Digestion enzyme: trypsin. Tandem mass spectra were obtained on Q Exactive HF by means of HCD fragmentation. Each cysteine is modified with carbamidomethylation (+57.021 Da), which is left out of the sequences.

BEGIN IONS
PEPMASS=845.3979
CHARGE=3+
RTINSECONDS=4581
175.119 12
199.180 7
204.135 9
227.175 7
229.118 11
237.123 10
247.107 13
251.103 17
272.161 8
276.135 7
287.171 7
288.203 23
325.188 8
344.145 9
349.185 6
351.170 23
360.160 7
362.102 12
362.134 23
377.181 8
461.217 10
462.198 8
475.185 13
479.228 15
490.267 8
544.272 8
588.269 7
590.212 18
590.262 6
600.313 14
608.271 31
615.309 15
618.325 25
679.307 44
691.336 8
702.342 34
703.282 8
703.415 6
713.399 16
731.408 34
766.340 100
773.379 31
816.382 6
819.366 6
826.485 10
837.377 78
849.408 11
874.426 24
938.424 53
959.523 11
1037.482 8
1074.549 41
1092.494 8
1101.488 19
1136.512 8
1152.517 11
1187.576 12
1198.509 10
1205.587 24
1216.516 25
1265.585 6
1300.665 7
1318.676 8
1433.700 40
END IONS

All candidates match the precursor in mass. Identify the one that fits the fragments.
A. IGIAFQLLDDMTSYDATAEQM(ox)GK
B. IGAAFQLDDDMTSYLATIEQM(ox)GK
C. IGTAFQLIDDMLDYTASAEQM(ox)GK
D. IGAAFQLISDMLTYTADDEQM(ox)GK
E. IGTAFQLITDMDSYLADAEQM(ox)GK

It's C: IGTAFQLIDDMLDYTASAEQM(ox)GK.

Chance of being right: 99%
Fragment matches:
204.135,y2
351.170,y3
479.228,y4
608.271,y5
679.307,y6
766.340,y7
837.377,y8
938.424,y9
1101.488,y10
1216.516,y11
272.161,b3
490.267,b5
618.325,b6
731.408,b7
959.523,b9
1074.549,b10
1205.587,b11
1318.676,b12
1433.700,b13
287.171,y3-CH4SO
461.217,y4-H2O
462.198,y4-NH3
544.272,y5-CH4SO
590.262,y5-H2O
615.309,y6-CH4SO
702.342,y7-CH4SO
773.379,y8-CH4SO
819.366,y8-H2O
874.426,y9-CH4SO
1152.517,y11-CH4SO
1198.509,y11-H2O
325.188,b4-H2O
600.313,b6-H2O
713.399,b7-H2O
826.485,b8-H2O
1187.576,b11-H2O
1300.665,b12-H2O
703.415,a7
199.180,int LI-CO
227.175,int LI
229.118,int ID
276.135,int FQ
344.145,int IDD
360.160,int DML
362.102,int DDM
377.181,int GTAF
475.185,int IDDM